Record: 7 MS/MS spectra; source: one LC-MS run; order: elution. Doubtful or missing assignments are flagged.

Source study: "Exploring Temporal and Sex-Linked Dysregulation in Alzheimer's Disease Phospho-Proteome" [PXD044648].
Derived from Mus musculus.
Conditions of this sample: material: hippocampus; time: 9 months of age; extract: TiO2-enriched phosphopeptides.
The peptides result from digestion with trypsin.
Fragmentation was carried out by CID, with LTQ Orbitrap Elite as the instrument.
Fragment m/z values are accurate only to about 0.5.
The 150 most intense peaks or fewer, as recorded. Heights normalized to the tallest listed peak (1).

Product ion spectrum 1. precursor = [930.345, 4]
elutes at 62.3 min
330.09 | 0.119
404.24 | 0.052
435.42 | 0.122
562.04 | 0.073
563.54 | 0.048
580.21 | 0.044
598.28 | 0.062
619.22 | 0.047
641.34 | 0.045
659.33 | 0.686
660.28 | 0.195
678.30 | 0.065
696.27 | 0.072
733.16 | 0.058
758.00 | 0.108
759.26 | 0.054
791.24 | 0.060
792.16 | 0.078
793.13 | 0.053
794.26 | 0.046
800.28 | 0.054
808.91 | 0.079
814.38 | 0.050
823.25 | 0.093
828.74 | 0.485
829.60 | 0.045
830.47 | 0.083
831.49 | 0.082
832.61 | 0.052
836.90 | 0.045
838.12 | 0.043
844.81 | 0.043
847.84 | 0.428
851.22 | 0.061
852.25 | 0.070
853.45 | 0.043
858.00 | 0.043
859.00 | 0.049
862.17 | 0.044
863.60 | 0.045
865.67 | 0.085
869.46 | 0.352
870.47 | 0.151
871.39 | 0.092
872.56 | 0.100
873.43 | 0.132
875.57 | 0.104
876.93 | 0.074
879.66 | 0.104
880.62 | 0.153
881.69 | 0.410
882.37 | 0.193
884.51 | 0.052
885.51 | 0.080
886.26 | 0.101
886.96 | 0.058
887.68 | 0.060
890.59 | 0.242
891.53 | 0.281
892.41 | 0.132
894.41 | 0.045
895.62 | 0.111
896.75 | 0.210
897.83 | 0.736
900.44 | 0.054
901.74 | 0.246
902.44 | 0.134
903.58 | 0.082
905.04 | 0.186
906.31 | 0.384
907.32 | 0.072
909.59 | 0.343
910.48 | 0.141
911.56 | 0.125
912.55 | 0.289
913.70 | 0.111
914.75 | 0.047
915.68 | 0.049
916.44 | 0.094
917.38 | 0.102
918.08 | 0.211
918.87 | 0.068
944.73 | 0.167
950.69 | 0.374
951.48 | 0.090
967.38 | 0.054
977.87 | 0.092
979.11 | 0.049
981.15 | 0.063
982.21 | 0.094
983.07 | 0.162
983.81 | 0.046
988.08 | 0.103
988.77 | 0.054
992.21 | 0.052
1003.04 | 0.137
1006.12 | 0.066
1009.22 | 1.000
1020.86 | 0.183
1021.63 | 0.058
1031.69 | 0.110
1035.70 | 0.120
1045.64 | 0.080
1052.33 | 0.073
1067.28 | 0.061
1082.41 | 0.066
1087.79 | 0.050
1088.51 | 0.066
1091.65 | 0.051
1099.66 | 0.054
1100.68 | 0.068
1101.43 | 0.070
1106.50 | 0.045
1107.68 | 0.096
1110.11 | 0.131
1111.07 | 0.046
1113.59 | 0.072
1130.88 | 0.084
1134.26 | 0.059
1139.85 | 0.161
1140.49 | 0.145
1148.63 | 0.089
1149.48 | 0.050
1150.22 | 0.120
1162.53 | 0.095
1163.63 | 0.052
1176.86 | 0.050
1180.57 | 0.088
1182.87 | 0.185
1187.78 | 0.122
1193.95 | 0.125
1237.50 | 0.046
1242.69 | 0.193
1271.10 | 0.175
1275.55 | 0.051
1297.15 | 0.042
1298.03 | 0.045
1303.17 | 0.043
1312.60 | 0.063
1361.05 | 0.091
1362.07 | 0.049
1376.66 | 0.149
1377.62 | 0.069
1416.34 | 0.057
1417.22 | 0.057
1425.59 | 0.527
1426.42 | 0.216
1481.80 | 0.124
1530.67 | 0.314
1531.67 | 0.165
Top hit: unassigned

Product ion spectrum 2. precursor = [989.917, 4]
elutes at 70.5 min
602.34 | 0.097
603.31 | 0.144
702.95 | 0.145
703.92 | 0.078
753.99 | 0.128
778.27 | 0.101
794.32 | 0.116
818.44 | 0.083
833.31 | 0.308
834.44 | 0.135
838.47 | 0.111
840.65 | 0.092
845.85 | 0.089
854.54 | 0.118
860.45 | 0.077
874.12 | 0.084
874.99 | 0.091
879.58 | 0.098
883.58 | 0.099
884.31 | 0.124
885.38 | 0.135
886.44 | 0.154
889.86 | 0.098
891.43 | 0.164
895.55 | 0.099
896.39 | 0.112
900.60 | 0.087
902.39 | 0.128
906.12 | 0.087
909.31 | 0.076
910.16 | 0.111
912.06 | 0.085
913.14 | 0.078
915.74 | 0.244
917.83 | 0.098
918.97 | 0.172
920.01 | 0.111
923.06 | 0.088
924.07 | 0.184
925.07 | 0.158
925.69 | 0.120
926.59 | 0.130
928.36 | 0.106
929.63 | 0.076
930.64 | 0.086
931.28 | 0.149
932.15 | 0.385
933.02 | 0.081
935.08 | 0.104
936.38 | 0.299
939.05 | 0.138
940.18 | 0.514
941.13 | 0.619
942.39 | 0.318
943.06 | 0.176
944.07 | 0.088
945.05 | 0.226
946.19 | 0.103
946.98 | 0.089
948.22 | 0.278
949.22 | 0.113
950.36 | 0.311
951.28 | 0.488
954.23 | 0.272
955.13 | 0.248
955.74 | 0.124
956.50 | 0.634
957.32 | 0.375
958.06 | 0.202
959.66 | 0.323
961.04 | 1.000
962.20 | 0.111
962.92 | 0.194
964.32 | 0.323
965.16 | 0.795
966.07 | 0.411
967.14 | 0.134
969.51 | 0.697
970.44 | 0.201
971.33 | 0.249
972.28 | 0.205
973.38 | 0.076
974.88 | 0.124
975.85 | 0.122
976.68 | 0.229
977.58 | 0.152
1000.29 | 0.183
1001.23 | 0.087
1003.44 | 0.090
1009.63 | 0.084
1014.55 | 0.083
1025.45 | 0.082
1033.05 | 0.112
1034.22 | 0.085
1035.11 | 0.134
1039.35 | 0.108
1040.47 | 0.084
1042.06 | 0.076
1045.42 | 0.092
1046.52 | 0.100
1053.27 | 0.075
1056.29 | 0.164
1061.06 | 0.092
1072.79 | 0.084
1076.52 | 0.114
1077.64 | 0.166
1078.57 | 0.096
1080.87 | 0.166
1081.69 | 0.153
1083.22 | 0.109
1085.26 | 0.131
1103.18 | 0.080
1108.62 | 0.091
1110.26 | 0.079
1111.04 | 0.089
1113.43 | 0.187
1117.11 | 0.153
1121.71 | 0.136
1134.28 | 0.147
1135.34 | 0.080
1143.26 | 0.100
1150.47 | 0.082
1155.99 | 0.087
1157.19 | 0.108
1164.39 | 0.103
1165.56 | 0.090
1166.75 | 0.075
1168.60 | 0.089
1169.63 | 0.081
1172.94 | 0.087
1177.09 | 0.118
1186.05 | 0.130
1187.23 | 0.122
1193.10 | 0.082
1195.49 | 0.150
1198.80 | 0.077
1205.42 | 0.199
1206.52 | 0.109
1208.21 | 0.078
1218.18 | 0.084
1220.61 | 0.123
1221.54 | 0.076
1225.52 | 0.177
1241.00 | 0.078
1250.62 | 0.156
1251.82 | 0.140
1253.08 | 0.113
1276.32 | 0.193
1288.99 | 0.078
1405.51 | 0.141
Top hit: APSPEPPTEEVAAETNST[+79.9663]PDDLEAQDALS[+79.9663]PETTEEK selected as M+1 50%; else APSPEPPTEEVAAETNS[+79.9663]TPDDLEAQDALS[+79.9663]PETTEEK selected as M+1 10%
What each peak is under the best match:
mz,ion
833.31,y7
1000.29,y8
1113.43,y9
1168.60,y20(2+)
1225.52,y21(2+)
1108.62,b21(2+)
902.39,y8-H3PO4
1042.06,b20-H2O(2+)
965.16,prec-H3PO4(4+)
834.44,y7 isotope
1001.23,y8 isotope

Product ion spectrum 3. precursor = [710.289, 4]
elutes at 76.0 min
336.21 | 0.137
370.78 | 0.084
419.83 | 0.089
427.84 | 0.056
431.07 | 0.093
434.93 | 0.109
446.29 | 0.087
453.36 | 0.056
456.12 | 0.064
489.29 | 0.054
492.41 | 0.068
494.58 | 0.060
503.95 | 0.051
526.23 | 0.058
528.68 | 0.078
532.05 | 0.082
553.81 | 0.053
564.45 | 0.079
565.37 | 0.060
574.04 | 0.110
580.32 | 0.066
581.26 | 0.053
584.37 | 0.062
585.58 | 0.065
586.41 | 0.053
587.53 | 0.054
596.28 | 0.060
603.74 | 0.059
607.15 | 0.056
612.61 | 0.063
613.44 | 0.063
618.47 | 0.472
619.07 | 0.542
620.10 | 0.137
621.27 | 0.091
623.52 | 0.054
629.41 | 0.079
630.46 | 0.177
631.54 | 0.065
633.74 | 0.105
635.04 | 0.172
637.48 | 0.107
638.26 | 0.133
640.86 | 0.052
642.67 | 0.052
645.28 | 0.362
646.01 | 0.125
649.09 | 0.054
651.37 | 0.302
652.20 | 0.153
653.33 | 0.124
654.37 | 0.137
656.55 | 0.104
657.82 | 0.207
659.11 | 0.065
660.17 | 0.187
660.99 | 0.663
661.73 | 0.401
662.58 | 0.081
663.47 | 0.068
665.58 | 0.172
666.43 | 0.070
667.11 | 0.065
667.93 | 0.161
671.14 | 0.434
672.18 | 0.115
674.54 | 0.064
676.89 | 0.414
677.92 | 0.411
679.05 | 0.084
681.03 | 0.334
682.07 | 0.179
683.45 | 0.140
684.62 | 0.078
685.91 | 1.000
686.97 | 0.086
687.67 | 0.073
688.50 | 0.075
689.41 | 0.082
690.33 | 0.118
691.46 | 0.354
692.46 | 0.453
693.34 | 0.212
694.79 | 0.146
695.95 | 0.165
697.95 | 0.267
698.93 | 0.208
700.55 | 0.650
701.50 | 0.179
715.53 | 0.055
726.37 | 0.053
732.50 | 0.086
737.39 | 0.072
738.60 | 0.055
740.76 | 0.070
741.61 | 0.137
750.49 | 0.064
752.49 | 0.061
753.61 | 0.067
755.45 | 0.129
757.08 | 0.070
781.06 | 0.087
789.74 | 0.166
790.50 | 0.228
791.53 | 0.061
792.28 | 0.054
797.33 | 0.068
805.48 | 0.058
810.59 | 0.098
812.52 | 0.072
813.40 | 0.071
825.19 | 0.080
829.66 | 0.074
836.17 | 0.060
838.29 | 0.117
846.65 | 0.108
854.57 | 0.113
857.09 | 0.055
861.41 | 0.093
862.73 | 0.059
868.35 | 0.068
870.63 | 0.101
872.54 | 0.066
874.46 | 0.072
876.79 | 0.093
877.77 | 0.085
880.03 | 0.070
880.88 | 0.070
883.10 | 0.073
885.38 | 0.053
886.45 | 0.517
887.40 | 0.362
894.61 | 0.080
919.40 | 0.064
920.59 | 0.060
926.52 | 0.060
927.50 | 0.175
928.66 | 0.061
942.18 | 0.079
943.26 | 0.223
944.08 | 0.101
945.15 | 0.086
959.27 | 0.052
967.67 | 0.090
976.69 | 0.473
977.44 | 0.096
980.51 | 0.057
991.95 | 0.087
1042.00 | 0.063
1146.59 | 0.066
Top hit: GPPEGSETMPYIDES[+79.9663]PTMS[+79.9663]PQLSAR selected as M+1 85%; else GPPEGSETMPYIDES[+79.9663]PT[+79.9663]MSPQLSAR selected as M+1 5%; else GPPEGSETMPYIDESPT[+79.9663]MS[+79.9663]PQLSAR selected as M+1 5%
Bonds covered: 8 of 24
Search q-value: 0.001
What each peak is under the best match:
mz,ion
446.29,y4
671.14,y6
838.29,y7
732.50,y12(2+)
789.74,y13(2+)
846.65,y14(2+)
976.69,y16(2+)
755.45,b8
886.45,b9
1146.59,b11
630.46,b12(2+)
654.37,b7 or y6-NH3
685.91,prec-H3PO4(4+)
672.18,y6 isotope
887.40,b9 isotope

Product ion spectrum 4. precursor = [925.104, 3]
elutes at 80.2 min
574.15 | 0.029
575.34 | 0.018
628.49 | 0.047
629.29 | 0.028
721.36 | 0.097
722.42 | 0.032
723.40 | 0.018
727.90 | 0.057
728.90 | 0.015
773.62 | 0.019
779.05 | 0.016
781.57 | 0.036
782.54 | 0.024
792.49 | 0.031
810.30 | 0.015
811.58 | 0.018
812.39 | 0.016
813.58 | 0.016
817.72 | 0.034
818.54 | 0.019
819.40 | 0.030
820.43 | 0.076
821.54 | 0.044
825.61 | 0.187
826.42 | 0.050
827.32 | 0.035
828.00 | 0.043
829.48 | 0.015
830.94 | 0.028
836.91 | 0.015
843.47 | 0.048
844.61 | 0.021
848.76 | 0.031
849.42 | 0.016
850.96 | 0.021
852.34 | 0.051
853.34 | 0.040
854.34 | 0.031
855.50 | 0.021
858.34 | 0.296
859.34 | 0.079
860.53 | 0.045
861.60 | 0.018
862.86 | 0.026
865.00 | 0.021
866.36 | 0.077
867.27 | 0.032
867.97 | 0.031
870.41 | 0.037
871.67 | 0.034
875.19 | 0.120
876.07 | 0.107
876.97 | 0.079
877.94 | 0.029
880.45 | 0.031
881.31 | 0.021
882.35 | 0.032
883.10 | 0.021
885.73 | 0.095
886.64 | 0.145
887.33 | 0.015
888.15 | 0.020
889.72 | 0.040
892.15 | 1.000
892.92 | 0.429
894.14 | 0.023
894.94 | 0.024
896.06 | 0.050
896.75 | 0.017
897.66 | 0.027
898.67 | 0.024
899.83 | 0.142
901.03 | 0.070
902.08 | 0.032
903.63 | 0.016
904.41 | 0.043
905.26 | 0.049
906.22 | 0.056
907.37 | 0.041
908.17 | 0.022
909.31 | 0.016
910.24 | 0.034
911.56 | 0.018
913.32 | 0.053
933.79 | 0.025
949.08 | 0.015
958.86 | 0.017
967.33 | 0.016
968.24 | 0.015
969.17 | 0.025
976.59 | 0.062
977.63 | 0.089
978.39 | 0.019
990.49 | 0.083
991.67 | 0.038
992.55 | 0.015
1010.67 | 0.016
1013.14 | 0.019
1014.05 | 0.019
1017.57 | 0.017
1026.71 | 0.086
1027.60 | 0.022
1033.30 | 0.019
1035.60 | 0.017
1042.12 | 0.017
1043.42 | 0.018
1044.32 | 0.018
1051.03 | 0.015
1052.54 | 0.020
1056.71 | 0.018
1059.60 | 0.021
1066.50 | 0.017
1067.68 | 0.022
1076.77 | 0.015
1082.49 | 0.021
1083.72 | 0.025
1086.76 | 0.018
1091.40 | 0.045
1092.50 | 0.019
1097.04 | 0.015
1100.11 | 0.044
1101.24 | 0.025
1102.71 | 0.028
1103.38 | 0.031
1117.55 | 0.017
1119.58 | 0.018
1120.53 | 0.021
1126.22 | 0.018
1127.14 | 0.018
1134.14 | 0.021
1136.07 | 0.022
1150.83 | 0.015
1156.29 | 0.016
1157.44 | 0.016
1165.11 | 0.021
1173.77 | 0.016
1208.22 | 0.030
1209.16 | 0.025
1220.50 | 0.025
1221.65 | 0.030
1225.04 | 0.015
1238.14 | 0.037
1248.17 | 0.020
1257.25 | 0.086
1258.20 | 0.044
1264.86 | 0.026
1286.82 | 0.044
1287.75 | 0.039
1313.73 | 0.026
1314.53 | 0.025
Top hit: SLPELDRDKSDS[+79.9663]ETEGLVFAQDLK selected as M+1 45%; else SLPELDRDKS[+79.9663]DSETEGLVFAQDLK selected as M+1 35%; else S[+79.9663]LPELDRDKSDSETEGLVFAQDLK selected as M+1 10%
What each peak is under the best match:
mz,ion
721.36,y6
820.43,y7
990.49,y9
858.34,y22(3+)
1026.71,b18(2+)
1257.25,b22(2+)
875.19,y16-H3PO4(2+)
977.63,b18-H3PO4(2+)
825.61,y22-H3PO4(3+) or y21(3+)
722.42,y6 isotope
821.54,y7 isotope
991.67,y9 isotope

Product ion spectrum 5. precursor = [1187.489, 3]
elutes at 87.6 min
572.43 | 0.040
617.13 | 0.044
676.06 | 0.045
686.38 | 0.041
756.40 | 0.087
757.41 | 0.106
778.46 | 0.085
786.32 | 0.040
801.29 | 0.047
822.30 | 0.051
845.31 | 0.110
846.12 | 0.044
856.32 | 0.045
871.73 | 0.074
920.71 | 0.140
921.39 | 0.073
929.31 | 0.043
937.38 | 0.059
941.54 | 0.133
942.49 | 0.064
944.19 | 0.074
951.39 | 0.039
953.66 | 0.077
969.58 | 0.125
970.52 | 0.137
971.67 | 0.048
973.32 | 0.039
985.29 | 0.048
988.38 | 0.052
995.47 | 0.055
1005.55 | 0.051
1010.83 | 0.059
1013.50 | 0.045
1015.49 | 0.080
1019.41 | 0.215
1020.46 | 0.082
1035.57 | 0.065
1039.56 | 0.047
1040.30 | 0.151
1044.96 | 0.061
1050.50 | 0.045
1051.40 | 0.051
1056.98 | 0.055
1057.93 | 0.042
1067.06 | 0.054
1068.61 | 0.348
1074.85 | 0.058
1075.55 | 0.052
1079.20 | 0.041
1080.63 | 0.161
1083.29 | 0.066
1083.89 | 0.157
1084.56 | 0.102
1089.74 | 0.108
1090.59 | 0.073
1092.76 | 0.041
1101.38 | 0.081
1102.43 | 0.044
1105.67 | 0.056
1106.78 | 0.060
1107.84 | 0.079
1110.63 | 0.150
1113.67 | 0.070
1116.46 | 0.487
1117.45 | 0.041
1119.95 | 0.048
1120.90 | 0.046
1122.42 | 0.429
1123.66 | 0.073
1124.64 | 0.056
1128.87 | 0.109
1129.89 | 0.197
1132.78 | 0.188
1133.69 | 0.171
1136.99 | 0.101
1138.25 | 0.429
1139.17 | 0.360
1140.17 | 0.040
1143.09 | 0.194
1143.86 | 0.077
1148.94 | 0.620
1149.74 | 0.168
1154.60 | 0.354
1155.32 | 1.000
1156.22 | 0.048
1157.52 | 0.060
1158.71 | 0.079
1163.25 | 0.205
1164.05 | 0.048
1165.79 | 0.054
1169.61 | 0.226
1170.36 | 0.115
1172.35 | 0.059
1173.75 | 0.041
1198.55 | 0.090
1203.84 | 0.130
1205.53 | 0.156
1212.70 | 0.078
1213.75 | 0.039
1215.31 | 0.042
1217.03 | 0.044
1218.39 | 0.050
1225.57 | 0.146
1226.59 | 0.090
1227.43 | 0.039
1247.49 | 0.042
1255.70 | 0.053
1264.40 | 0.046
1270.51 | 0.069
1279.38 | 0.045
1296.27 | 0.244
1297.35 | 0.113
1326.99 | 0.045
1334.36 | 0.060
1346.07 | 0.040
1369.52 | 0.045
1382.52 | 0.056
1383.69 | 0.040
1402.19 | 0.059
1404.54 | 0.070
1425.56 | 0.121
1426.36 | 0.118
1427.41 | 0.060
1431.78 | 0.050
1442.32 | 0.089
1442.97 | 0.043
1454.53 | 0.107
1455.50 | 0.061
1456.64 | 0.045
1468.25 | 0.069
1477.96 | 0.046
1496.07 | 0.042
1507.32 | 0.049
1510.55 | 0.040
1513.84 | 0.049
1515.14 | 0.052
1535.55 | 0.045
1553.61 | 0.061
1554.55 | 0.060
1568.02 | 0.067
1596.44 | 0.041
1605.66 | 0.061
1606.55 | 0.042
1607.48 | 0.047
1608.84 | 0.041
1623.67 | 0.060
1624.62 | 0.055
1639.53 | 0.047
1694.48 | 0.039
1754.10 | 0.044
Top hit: RDT[+79.9663]SSNDINGGVEPTPS[+79.9663]T[+79.9663]VSTPS[+79.9663]PSADLLGLR 30%; else RDT[+79.9663]SSNDINGGVEPT[+79.9663]PS[+79.9663]T[+79.9663]VSTPSPSADLLGLR 10%; else RDT[+79.9663]SSNDINGGVEPTPS[+79.9663]T[+79.9663]VS[+79.9663]TPSPSADLLGLR 10%; else RDT[+79.9663]SSNDINGGVEPTPS[+79.9663]TVST[+79.9663]PSPS[+79.9663]ADLLGLR 10%
What each peak is under the best match:
mz,ion
686.38,y6
757.41,y7
941.54,y9
1205.53,y11
969.58,y17(2+)
1068.61,y19(2+)
1132.78,y20(2+)
856.32,b7
1083.29,b9
1425.56,b13
1623.67,b15
1084.56,b19(2+)
1122.42,b10-H2O
1198.55,b12-H3PO4
920.71,y16(2+) or y17-H3PO4(2+)
1296.27,b12 or y24(2+)
1155.32,prec-H3PO4(3+)
942.49,y9 isotope
1624.62,b15 isotope

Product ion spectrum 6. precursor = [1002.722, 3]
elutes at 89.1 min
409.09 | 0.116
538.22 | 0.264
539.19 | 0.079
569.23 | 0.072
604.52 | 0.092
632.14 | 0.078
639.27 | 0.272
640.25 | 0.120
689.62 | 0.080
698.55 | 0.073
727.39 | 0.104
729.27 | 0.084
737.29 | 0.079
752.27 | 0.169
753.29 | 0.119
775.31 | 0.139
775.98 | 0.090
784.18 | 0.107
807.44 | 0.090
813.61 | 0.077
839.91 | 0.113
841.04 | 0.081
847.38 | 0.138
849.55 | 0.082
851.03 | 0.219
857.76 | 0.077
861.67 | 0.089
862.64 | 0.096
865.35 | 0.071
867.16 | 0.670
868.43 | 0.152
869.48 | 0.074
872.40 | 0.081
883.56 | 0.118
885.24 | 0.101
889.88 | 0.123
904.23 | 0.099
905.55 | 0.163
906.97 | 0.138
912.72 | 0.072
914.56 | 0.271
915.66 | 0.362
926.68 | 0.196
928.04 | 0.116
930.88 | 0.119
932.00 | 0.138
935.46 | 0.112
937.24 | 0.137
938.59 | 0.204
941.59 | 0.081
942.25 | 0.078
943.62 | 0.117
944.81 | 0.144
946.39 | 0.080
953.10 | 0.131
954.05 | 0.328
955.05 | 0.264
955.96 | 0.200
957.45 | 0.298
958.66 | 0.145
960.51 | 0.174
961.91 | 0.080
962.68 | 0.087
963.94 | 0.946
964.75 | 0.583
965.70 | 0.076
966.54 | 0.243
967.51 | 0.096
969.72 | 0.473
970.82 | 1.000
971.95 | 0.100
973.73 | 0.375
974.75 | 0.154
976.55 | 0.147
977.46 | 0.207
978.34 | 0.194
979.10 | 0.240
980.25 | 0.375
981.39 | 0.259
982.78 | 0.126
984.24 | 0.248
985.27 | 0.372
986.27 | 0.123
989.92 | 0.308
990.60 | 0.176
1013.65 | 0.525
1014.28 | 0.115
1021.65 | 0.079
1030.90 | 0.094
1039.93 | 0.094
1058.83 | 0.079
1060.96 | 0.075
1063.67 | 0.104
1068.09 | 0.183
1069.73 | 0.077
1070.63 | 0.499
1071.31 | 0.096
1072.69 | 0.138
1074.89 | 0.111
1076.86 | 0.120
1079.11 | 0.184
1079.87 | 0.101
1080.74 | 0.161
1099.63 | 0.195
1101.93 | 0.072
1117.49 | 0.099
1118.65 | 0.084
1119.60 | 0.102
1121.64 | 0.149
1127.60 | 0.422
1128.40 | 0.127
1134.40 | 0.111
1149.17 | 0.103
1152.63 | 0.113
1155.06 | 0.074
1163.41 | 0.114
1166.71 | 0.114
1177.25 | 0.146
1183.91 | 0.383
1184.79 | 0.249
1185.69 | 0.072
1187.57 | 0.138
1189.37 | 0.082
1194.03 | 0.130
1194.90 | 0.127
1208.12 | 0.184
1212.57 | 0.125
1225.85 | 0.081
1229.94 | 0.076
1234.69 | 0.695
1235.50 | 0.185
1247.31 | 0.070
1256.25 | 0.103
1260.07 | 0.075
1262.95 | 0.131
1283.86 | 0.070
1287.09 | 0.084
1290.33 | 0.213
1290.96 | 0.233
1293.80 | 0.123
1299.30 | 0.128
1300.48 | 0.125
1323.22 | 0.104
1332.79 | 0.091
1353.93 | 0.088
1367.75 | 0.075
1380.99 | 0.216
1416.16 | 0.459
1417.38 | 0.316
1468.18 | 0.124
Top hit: NPPPQDYES[+79.9663]DDES[+79.9663]YEVLDLTEYAR selected as M+1 35%; else NPPPQDY[+79.9663]ES[+79.9663]DDESYEVLDLTEYAR selected as M+1 30%; else NPPPQDY[+79.9663]ESDDES[+79.9663]YEVLDLTEYAR selected as M+1 10%; else N[+0.9840]PPPQDY[+79.9663]ESDDESY[+79.9663]EVLDLTEYAR 10%
What each peak is under the best match:
mz,ion
409.09,y3
538.22,y4
639.27,y5
752.27,y6
867.16,y7
980.25,y8
963.94,b15(2+)
1013.65,b16(2+)
1069.73,b17(2+)
1127.60,b18(2+)
1183.91,b19(2+)
1234.69,b20(2+)
1416.16,b23(2+)
632.14,b6-NH3
1060.96,b17-H2O(2+)
969.72,prec-H3PO4(3+)
539.19,y4 isotope
640.25,y5 isotope
981.39,y8 isotope

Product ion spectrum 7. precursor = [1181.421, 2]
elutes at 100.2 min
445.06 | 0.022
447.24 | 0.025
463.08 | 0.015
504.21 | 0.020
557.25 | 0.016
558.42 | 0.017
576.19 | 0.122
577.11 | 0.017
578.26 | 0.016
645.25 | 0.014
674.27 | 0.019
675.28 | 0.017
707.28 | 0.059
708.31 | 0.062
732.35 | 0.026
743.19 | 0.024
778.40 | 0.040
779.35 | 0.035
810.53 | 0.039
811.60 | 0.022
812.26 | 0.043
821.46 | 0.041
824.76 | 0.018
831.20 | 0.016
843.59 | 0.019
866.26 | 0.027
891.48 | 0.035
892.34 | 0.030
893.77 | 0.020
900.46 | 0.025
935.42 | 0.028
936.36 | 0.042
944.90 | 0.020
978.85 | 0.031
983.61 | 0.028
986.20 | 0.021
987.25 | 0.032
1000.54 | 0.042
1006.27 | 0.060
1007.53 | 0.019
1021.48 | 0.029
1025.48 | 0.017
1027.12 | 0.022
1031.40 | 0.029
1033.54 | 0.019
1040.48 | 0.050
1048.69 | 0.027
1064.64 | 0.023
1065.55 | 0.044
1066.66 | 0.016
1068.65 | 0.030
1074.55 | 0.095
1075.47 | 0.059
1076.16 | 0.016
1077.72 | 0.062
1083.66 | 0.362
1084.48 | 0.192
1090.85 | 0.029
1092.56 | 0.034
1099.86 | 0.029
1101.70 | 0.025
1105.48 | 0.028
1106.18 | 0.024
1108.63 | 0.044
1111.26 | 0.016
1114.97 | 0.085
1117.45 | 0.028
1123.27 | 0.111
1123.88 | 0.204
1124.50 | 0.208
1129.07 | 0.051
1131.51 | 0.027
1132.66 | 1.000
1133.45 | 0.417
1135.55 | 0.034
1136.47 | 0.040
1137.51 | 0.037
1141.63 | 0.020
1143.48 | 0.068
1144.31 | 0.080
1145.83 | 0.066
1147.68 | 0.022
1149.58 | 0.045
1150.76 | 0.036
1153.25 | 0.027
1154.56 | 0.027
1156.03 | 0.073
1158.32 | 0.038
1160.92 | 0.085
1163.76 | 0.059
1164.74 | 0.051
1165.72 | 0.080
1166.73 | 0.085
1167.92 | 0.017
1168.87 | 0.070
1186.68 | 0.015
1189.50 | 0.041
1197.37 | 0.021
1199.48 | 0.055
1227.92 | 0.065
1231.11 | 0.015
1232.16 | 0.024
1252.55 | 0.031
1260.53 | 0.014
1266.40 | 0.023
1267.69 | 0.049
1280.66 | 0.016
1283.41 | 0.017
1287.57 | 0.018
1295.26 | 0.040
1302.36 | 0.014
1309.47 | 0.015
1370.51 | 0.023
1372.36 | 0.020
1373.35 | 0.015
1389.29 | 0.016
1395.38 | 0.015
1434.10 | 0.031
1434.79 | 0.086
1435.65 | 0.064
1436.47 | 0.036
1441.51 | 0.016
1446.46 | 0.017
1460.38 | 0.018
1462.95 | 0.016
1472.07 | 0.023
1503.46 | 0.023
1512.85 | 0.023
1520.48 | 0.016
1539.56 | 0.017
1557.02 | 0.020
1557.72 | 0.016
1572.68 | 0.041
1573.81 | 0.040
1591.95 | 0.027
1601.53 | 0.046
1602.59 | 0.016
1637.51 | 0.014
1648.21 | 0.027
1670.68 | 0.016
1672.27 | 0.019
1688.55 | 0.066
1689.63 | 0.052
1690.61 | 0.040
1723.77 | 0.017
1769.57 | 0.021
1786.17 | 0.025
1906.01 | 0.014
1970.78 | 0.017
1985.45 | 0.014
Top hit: S[+79.9663]PESLS[+79.9663]S[+79.9663]PAMEDLAMEWGGK 60%; else S[+79.9663]PES[+79.9663]LSS[+79.9663]PAMEDLAMEWGGK 30%
What each peak is under the best match:
mz,ion
447.24,y4
707.28,y6
778.40,y7
891.48,y8
1006.27,y9
1135.55,y10
1266.40,y11
1434.79,y13
1601.53,y14
1117.45,y10-H2O
1503.46,y14-H3PO4
1670.68,y15-H3PO4
743.19,b6-H2O
1373.35,b12-H3PO4
1688.55,b15-H3PO4
576.19,y5 or b5-H2O
1132.66,prec-H3PO4(2+)
1435.65,y13 isotope
1602.59,y14 isotope
1689.63,b15-H3PO4 isotope